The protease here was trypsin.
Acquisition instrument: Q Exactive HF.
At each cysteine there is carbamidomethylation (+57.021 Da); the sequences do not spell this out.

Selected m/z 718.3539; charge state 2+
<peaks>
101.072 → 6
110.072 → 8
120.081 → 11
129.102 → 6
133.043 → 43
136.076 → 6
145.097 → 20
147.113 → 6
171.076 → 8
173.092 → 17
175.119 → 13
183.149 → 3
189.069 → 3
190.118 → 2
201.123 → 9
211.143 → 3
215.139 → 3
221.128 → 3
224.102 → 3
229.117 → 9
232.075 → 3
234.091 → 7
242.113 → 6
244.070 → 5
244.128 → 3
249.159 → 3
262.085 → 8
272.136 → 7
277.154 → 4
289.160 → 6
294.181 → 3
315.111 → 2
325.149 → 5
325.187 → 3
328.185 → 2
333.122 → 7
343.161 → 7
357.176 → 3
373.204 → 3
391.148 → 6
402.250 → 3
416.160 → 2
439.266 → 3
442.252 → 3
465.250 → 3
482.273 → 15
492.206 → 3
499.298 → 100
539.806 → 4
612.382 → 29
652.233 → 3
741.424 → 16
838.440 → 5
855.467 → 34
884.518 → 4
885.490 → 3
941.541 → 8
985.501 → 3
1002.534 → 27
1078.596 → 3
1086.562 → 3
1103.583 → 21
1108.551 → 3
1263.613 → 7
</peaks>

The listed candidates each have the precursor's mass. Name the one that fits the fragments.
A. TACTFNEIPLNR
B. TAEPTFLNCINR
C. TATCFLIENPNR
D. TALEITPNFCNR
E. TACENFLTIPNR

Choose A, TACTFNEIPLNR. How many b and y ions does each candidate match? 11 for A, 5 for B, 6 for C, 4 for D and 7 for E.

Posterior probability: 0.99
Fragment matches: y4 (499.298) | immonium C(cam) (133.043) | y7 (855.467) | y5 (612.382) | y8 (1002.534) | y9 (1103.583) | a2 (145.097) | b2 (173.092) | y6 (741.424) | y4-NH3 (482.273) | y1 (175.119) | immonium F (120.081) | internal-CT (262.085) | y10 (1263.613) | internal-CT-CO (234.091) | y2-NH3 (272.136) | b3 (333.122) | y2 (289.160) | y7-NH3 (838.440) | internal-NEI (357.176) | internal-TFNE (492.206) | internal-AC (232.075) | y8-NH3 (985.501) | y9-NH3 (1086.562) | internal-IP-CO (183.149) | internal-PLN (325.187) | internal-IP (211.143) | b3-H2O (315.111) | b4-H2O (416.160)